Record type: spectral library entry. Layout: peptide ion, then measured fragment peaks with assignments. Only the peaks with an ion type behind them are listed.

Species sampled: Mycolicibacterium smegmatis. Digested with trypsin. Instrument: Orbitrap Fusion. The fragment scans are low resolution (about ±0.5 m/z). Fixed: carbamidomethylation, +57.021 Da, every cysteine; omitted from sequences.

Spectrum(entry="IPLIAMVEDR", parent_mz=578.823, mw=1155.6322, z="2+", mz_array=[157.1,175.1,183.2,211.2,290.1,324.2,513.2,518.3,522.5,649.4,720.3,721.4,833.4,834.3,946.6,1043.5], intensity_array=[22,58,90,88,28,64,25,28,36,46,100,18,96,29,65,20], annotation=["y_1-18","y_1","a_2","b_2","y_2","b_3","y_9-18^2","y_4","y_9^2","y_5","y_6","y_6 M+1","y_7","y_7 M+1","y_8","y_9"])
Conf.: confident

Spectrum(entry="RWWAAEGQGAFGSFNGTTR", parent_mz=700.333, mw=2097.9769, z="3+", mz_array=[129.1,175.1,336.4,434.2,494.1,548.3,600.3,800.4,839.4,912.2,986.6,987.6,1113.5], intensity_array=[30,43,31,36,26,43,32,68,100,25,98,38,44], annotation=["a_1","y_1","b_5^2","y_4","y_9^2","y_5","b_4","b_6","y_8","b_17^2","y_9","y_9 M+1","b_10"])
Conf.: confident

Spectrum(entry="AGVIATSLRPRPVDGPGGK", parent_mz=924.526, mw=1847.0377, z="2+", mz_array=[415.2,568.4,582.3,708.4,717.5,726.4,754.6,860.4,869.5,915.9,979.6], intensity_array=[14,3,3,5,100,9,4,29,4,35,6], annotation=["y_5","y_11^2","b_7-18","y_8-18","b_14^2","y_8","y_15^2","y_17^2","b_9","prec-18^2","y_10"])
Conf.: confident